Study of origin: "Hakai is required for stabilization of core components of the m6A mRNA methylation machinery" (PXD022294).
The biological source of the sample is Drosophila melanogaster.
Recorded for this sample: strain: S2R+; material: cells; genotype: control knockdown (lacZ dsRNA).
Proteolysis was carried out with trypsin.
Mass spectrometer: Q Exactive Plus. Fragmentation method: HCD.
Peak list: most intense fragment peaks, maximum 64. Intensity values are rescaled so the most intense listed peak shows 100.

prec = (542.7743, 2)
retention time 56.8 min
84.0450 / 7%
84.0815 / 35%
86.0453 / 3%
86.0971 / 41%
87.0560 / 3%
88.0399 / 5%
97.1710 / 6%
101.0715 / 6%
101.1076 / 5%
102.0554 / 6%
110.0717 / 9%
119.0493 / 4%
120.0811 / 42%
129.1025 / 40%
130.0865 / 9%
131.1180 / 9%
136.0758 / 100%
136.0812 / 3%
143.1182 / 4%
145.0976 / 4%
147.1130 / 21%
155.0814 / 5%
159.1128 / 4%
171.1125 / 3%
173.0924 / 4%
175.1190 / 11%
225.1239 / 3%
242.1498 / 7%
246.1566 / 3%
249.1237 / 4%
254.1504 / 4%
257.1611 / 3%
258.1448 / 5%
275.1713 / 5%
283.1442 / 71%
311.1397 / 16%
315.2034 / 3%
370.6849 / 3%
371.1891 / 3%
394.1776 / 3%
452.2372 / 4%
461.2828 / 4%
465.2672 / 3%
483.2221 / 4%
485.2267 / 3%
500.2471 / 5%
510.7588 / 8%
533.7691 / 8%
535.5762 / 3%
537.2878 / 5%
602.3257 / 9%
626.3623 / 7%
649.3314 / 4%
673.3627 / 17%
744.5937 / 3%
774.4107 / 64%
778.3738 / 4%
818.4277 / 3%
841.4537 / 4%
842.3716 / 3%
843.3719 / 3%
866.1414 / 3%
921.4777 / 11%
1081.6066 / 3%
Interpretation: YFTANNVQK
Conf.: confident
Mods: none | Molecular formula: C49H73N13O15 | Error: -0.8 ppm | Explained intensity: 72% | Bonds covered: 6 of 8 | Precursor neutral mass: 1083.534 Da | Order not shown by the fragments: N5-V7
Annotation:
- 147.1130: y1
- 275.1713: y2
- 602.3257: y5
- 673.3627: y6
- 774.4107: y7
- 921.4777: y8
- 311.1397: b2
- 483.2221: b4
- 129.1025: y1-H2O
- 130.0865: y1-NH3
- 257.1611: y2-H2O
- 258.1448: y2-NH3
- 452.2372: y8-H2O(2+)
- 394.1776: b3-H2O
- 283.1442: a2
- 533.7691: precursor-H2O(2+)
- 145.0976: int TA-CO
- 155.0814: int TA-H2O
- 173.0924: int TA
- 249.1237: int FT
- 84.0450: imm Q-NH3
- 84.0815: imm K-NH3
- 87.0560: imm N
- 101.0715: imm Q
- 101.1076: imm K
- 120.0811: imm F
- 136.0758: imm Y